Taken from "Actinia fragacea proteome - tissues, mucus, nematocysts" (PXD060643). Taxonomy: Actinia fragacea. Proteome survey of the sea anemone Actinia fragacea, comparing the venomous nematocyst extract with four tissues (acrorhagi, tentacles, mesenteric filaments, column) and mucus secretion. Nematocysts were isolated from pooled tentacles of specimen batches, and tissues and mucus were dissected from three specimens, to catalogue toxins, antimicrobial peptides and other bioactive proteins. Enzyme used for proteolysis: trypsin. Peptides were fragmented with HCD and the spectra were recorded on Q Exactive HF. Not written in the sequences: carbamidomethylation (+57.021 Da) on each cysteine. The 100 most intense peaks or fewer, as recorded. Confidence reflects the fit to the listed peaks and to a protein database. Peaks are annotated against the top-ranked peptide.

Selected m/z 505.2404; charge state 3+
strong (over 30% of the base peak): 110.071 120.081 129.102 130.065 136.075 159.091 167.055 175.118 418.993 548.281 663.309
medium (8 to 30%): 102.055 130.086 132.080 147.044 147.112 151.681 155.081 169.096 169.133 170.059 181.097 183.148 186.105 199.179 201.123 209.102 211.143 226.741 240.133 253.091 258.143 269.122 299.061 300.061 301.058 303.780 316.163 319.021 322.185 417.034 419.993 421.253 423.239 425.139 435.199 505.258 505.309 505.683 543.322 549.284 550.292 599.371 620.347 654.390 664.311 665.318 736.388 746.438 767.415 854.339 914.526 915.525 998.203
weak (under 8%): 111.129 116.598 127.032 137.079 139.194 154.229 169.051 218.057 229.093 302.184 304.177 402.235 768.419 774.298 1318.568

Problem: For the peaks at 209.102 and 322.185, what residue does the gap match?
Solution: The residue matching the gap of 113.083 is leucine or isoleucine (L/I), residue mass 113.084.

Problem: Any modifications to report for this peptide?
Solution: No, none to report.

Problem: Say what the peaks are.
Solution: imm(H) = 110.07, imm(W) = 159.09, y4 = 548.28, y5 = 663.31, y1 = 175.12, y3 = 435.20, b3 = 322.19, b2 = 209.10, b6 = 665.32, imm(E) = 102.06, b4 = 421.25, b5 = 550.29, y5 13C = 664.31, y4 13C = 549.28, b3-H2O = 304.18

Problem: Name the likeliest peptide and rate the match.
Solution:
- HAIVEDWDLMER, probability 0.99

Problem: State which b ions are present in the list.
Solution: b2, b3, b4, b5 and b6.